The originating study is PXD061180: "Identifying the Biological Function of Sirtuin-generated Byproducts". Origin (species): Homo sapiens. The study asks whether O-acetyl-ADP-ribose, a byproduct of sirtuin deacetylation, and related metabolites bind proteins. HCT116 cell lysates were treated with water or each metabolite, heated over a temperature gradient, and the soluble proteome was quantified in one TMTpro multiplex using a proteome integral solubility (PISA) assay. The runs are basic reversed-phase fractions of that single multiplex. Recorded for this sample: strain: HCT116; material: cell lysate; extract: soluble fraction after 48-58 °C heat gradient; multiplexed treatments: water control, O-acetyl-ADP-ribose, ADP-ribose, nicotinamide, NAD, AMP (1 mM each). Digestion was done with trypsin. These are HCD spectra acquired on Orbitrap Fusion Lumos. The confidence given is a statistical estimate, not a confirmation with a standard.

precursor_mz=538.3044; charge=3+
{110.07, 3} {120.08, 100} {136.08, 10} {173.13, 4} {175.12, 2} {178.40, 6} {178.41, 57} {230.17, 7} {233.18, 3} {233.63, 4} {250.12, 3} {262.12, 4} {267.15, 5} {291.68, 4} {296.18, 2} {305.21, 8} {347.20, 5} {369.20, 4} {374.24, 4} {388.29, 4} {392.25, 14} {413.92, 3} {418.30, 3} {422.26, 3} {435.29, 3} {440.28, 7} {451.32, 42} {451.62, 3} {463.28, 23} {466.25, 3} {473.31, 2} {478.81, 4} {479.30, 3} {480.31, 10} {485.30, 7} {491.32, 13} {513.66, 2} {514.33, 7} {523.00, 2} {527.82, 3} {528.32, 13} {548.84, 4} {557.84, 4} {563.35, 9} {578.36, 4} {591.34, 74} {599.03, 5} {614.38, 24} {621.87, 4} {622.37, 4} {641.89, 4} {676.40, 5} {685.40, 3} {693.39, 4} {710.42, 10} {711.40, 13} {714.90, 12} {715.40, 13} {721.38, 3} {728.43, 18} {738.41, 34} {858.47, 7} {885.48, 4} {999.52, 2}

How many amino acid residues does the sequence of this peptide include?
A total of 8 residues.

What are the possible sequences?
1. (+304.21)-SAQFFNYK(+304.21), 99%

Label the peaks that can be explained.
120.08 = imm F, 591.34 = b3, 451.32 = y1, 738.41 = b4, 614.38 = y2, 463.28 = b2, 728.43 = y3, 392.25 = b1, 711.40 = y3-NH3, 710.42 = y3-H2O, 136.08 = imm Y, 563.35 = a3, 305.21 = whole tag, 858.47 = y4-NH3, 262.12 = int(FN), 885.48 = b5, 435.29 = a2, 721.38 = b4-NH3, 999.52 = b6

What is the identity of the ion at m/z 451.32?
m/z 451.32 is due to y1, that is, the last residue (K), charge 1+.

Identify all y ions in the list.
y1, y2 and y3.